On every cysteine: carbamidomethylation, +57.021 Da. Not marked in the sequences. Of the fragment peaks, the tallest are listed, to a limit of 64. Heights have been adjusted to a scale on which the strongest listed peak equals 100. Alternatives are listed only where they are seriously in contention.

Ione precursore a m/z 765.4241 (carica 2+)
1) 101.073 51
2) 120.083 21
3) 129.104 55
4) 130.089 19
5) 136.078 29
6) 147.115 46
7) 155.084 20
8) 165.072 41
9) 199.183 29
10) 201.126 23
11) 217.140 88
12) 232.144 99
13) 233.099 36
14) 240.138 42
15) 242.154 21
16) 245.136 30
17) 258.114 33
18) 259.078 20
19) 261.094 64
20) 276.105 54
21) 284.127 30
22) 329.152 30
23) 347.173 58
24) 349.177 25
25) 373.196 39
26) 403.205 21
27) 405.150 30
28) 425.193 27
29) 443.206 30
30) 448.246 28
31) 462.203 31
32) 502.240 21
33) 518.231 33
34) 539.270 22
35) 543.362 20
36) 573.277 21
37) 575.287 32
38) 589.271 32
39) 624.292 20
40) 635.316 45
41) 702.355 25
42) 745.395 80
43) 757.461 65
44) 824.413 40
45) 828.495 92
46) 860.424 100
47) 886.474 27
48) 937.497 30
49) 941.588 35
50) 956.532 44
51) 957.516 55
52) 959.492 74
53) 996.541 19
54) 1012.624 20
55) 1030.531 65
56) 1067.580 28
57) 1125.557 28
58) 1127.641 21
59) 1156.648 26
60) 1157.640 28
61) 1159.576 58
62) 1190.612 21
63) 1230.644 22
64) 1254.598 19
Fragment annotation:
147.12 y1 +K
349.18 y3 +SD
448.25 y4 +V
757.46 y7 +PLV
828.50 y8 +A
941.59 y9 +I
1012.62 y10 +A
1127.64 y11 +D
240.14 b2 +(-17.03)-QK
403.21 b3 +Y
518.23 b4 +D
589.27 b5 +A
702.36 b6 +I
129.10 y1-H2O
130.09 y1-NH3
101.07 immonium Q
136.08 immonium Y
Potential peptides: {"(-17.03)-QKYDAIAPLVVSDK": "99%"}
Theoretical neutral mass: 1528.8137 Da
Precursor error: +13.0 ppm
Cleavages seen: 9 of 13
From protein: Penicillin-binding transpeptidase domain-containing protein (CNY62_03105, A0A1D2LX13)
Taxon: Brochothrix thermosphacta
Apparently also in the isolation window: M(+15.99)QEGMLSLMQM(+15.99)AK [z=2] - b2 276.11, b3 405.15, y5 624.29, y7 824.41, y8 937.50, y10 1125.56

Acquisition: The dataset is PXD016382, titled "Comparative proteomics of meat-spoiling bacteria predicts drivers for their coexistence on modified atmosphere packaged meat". Peptides were generated by digestion with trypsin. Acquisition: HCD on Q Exactive HF-X.